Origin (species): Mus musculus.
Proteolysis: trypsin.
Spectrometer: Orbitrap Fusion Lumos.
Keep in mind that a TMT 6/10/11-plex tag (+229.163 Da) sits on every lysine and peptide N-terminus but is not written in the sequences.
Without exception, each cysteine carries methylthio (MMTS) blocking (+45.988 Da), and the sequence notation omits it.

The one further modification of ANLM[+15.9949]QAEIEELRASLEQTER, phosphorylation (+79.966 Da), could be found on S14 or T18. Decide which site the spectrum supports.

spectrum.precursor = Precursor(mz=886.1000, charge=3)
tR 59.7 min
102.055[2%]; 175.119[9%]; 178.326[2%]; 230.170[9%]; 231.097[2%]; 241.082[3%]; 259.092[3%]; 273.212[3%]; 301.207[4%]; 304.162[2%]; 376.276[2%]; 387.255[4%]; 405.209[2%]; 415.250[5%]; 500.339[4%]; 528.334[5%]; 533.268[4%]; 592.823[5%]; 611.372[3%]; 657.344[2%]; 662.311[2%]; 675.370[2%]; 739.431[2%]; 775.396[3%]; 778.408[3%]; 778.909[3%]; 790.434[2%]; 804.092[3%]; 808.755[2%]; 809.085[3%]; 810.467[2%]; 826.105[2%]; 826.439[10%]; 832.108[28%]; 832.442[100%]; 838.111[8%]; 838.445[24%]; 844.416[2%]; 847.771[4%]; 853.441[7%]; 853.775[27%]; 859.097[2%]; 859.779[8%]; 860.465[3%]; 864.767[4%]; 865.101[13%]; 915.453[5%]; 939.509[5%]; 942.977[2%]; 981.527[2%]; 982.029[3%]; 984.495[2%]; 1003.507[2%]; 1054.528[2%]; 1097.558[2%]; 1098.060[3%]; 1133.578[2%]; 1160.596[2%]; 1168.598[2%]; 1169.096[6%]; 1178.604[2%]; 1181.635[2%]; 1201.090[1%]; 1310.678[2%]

Ion evidence (y4 at 533.268, y5 at 662.311 and y6 at 775.396) fits S14, not T18. Site = S14; peptide = ANLM[+15.9949]QAEIEELRAS[+79.9663]LEQTER.

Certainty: 0.99
What each peak is: y1 = 175.119 | y2 = 304.162 | y3 = 405.209 | y4 = 533.268 | y5 = 662.311 | y6 = 775.396 | b1 = 301.207 | b2 = 415.250 | b3 = 528.334 | b4 = 675.370 | b7 = 1003.507 | y7-H3PO4 = 844.416 | y8-H3PO4 = 915.453 | y10-H3PO4^2 = 592.823 | y11-H3PO4^2 = 657.344 | y13-H3PO4^2 = 778.408 | b4-CH4SO = 611.372 | b5-CH4SO = 739.431 | b6-CH4SO = 810.467 | b7-CH4SO = 939.509 | b9-CH4SO = 1181.635 | b10-CH4SO = 1310.678 | a1 = 273.212 | a2 = 387.255 | a3 = 500.339 | precursor-H3PO4^3 = 853.441 | precursor-CH4SO^3 = 864.767 | imm. E = 102.055 | intact tag = 230.170 | y13-H3PO4^2 M+1 = 778.909